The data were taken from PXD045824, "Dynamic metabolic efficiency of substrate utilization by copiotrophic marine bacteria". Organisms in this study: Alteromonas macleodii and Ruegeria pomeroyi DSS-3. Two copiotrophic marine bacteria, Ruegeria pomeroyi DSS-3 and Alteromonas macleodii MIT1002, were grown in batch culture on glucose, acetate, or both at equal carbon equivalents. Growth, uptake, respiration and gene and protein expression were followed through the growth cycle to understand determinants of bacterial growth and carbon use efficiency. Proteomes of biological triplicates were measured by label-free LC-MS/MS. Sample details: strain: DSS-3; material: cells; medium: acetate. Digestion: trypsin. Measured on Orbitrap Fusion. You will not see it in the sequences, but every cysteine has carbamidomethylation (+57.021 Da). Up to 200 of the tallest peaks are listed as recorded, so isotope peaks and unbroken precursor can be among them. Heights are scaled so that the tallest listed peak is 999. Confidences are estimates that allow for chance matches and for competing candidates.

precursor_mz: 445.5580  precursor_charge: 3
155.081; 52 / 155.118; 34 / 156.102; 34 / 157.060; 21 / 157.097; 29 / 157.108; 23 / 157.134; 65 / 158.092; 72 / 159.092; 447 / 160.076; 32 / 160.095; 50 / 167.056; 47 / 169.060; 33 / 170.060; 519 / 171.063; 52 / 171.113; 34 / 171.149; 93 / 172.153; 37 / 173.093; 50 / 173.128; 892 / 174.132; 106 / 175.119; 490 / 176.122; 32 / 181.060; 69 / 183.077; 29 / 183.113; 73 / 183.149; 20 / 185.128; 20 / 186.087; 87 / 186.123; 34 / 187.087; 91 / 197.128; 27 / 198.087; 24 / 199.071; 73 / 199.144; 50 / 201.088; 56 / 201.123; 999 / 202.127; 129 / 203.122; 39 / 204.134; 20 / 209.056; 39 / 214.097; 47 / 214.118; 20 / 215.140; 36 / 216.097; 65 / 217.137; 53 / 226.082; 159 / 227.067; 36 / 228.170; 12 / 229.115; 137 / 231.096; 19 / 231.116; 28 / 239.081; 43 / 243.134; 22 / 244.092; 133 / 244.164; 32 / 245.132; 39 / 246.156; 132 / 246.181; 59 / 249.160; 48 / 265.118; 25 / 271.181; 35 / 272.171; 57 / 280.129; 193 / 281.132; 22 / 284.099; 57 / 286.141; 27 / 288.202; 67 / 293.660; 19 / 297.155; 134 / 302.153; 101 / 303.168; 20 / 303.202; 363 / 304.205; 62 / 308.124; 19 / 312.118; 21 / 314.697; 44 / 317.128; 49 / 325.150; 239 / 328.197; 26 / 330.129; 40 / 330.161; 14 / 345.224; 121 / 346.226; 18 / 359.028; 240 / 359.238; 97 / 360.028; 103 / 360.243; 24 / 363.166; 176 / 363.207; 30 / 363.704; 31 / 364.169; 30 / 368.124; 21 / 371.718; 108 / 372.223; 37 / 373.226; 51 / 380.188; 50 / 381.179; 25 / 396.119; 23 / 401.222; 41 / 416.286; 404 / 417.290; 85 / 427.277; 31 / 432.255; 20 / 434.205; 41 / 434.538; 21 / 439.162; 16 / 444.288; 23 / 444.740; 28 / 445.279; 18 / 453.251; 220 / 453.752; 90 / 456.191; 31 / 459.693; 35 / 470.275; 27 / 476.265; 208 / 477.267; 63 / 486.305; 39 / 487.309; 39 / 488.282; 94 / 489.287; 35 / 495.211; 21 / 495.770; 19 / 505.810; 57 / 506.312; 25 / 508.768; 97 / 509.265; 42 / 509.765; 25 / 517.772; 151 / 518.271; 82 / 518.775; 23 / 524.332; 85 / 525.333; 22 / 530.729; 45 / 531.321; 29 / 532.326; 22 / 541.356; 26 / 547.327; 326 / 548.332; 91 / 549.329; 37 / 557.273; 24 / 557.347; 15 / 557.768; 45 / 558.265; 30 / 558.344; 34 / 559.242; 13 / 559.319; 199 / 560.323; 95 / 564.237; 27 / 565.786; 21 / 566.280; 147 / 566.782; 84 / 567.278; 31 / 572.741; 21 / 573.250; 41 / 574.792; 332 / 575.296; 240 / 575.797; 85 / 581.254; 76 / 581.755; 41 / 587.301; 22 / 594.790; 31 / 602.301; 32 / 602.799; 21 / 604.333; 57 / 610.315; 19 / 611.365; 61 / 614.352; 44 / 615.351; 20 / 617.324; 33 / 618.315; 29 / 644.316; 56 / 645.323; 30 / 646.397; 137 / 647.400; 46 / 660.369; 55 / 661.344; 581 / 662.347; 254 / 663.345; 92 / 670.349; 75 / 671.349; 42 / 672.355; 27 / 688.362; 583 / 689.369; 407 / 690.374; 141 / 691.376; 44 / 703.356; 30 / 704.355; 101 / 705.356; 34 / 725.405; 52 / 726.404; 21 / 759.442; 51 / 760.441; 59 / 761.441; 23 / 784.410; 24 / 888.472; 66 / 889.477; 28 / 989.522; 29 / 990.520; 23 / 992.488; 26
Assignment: WNEYNSPLRR
Assignment confidence: 99%
Matched intensity: 20% | Bond coverage: 7 of 9 | Protein match: Enoyl-[acyl-carrier-protein] reductase [NADH] (fabI-2, Q5LRI6) | Protein's organism: Ruegeria pomeroyi | Residues the ladder does not order: P7-R9
Peak annotations:
y_1-H2O	157.108
y_1-NH3	158.092
W immonium	159.092
W immonium+i	160.095
y_1	175.119
y_1+i	176.122
y_4(2+)	271.181
b_2-NH3	284.099
y_5(2+)	314.697
y_6-NH3(2+)	363.207
y_6(2+)	371.718
y_6(2+)+i	372.223
y_3-NH3	427.277
y_7(2+)	453.251
y_7(2+)+i	453.752
y_8-H2O(2+)	508.768
y_8-H2O(2+)+i	509.265
y_8-H2O(2+)+2i	509.765
y_8(2+)	517.772
y_8(2+)+i	518.271
y_8(2+)+2i	518.775
y_4-NH3	524.332
y_4-NH3+i	525.333
y_4	541.356
y_9-H2O(2+)	565.786
y_9-NH3(2+)	566.280
y_9-NH3(2+)+i	566.782
y_9(2+)	574.792
y_9(2+)+i	575.296
y_9(2+)+2i	575.797
y_5-NH3	611.365
y_6-NH3	725.405
y_6-NH3+i	726.404
y_7-NH3	888.472
y_7-NH3+i	889.477
Further peaks fit a co-eluting peptide: DLGQMVAR (2+), giving b_2 229.115, y_2 246.156, b_3 286.141, y_3 345.224, y_4 476.265, y_6 661.344